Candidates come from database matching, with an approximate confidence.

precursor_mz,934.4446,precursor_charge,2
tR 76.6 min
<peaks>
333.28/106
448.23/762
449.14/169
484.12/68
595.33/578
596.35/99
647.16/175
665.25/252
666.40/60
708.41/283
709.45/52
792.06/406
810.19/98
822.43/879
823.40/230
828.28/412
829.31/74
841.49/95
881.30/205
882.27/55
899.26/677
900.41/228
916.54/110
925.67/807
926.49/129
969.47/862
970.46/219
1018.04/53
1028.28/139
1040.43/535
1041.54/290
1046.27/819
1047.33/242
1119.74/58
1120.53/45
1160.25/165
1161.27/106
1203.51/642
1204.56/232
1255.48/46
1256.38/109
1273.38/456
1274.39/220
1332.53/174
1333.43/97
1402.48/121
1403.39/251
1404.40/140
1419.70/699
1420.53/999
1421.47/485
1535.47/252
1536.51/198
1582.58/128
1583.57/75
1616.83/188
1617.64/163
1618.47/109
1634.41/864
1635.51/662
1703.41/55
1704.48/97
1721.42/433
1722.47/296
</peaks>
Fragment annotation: y3 333.28, y4 448.23, y5 595.33, y6 708.41, y7 822.43, y8 969.47, y9 1040.43, y10 1203.51, y11 1332.53, y12 1419.70, y13 1582.58, y13^2 792.06, b6 665.25, b7 828.28, b8 899.26, b9 1046.27, b10 1160.25, b11 1273.38, b12 1420.53, b13 1535.47, b14 1634.41, b6-H2O 647.16, b7-H2O 810.19, b8-H2O 881.30, b9-H2O 1028.28, b11-H2O 1255.48, b11-NH3 1256.38, b12-NH3 1403.39, b14-H2O 1616.83, b12-H2O or y12-NH3 1402.48, prec-H2O^2 925.67, y5 13C 596.35, b6 13C 666.40, y6 13C 709.45, y7 13C 823.40, b7 13C 829.31, b8-H2O 13C 882.27, b8 13C 900.41, y8 13C 970.46, y9 13C 1041.54, b9 13C 1047.33, b10 13C 1161.27, y10 13C 1204.56, b11 13C 1274.39, y11 13C 1333.43, b12-NH3 13C 1404.40, b12 13C 1421.47, b13 13C 1536.51, y13 13C 1583.57, b14 13C 1635.51
Peptide candidates:
#1 DGLYSEYAFNLFDVSK: 99%
Molecular formula: C87H122N18O28 | Precursor error: +3.8 ppm | Intensity explained: 90% | Backbone bonds with an ion: 12 of 15 | Source protein: TldD protein (SAMN02745229_00647, A0A1M5TXM7) | Residues: 69-84 | Protein's organism: Butyrivibrio fibrisolvens | Measured neutral mass: 1866.875 Da | Residues the ladder does not order: D1-L3, S15-K16

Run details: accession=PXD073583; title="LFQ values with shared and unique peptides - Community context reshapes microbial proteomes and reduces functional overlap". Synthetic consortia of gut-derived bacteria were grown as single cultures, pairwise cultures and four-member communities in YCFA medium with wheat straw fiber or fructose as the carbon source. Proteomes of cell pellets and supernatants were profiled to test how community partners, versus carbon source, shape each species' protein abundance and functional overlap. Experimental condition: medium: YCFA medium. The digestion used trypsin. The data were collected using CID fragmentation. Low-resolution MS/MS; allow 0.5 m/z on fragment masses.